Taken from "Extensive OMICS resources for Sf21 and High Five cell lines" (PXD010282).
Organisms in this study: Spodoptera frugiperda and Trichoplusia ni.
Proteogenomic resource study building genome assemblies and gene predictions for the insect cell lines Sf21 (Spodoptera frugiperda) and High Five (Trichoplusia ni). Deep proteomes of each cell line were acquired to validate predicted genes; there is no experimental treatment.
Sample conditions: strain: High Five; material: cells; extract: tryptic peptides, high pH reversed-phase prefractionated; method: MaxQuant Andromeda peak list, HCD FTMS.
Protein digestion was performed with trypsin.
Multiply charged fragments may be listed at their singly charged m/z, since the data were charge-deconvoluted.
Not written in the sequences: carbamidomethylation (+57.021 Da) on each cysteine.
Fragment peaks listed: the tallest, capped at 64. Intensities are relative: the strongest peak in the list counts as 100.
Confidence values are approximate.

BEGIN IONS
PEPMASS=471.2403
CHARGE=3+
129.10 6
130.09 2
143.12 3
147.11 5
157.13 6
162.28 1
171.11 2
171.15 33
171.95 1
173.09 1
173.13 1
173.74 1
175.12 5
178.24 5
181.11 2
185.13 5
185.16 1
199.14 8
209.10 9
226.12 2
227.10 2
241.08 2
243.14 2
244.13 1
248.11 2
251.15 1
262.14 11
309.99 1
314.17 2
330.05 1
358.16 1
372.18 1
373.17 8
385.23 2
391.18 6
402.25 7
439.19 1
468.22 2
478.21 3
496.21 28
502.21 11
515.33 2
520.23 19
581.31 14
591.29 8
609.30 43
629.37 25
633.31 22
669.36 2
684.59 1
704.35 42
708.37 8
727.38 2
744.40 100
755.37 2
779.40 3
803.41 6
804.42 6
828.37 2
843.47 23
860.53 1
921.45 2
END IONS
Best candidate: HATEGIVAIEEDK
Match probability: 99%
Modified residues: none
Cleavages seen: 10 of 12
Precursor neutral mass: 1410.699 Da
Order taken from the database: H1-A2, T3-E4
Labelled peaks:
129.10 y1-H2O+
130.09 y1-NH3+
143.12 internal-GI-CO
147.11 y1+
157.13 internal-AI-CO
171.11 internal-GI
173.09 internal-AT
181.11 a2+
185.13 internal-AI
209.10 b2+
243.14 internal-IE
244.13 y2-H2O+
262.14 y2+
314.17 internal-AIE
372.18 internal-IEE
373.17 y3-H2O+
391.18 y3+
439.19 b4+
468.22 a5+
478.21 b5-H2O+
496.21 b5+
502.21 y4-H2O+
520.23 y4+
581.31 a6+
591.29 b6-H2O+
609.30 b6+
633.31 y5+
704.35 y6+
708.37 b7+
779.40 b8+
803.41 y7+
804.42 y7+ iso1